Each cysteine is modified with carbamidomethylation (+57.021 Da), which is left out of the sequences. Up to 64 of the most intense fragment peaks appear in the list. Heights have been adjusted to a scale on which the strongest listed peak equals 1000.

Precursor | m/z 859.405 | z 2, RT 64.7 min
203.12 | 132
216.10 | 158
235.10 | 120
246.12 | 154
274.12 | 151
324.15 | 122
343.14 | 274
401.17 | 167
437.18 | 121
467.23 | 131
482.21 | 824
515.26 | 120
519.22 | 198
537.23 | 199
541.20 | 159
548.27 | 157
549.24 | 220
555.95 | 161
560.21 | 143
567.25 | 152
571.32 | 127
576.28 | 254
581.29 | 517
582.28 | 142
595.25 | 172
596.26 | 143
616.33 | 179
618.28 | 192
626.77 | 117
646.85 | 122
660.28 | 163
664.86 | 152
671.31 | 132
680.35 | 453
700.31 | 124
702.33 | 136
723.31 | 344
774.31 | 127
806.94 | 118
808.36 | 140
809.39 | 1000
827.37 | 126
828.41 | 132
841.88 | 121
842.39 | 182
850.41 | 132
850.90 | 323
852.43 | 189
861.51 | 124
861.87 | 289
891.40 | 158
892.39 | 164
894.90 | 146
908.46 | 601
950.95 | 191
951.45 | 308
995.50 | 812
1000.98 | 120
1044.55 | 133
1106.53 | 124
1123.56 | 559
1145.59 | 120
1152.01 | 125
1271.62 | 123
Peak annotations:
mz,ion
482.21,y3
581.29,y4
680.35,y5
809.39,y6
908.46,y7
995.50,y8
1123.56,y9
274.12,b2
595.25,b5
723.31,b6
1106.53,y9-NH3
343.14,b3-H2O
891.40,b8-H2O
892.39,b8-NH3
246.12,a2
567.25,a5
850.41,prec-H2O++
850.90,prec-NH3++
Possible identities: {"WSSSFQSVEVVCFR": "99%"}
Mods: only the fixed ones | Calculated monoisotopic mass: 1716.7930 Da | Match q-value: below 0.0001 | Source protein: Ubiquitin-like modifier-activating enzyme ATG7 (ATG7, O95352) | Protein positions: 256-269 | Observed mass: 1716.795 Da

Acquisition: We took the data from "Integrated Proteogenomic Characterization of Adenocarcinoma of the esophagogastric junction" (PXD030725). The sample comes from Homo sapiens. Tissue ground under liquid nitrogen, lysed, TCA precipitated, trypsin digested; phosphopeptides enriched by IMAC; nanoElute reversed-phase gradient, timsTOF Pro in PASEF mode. Sample details: material: esophagogastric junction tissue. Proteolysis was carried out with trypsin.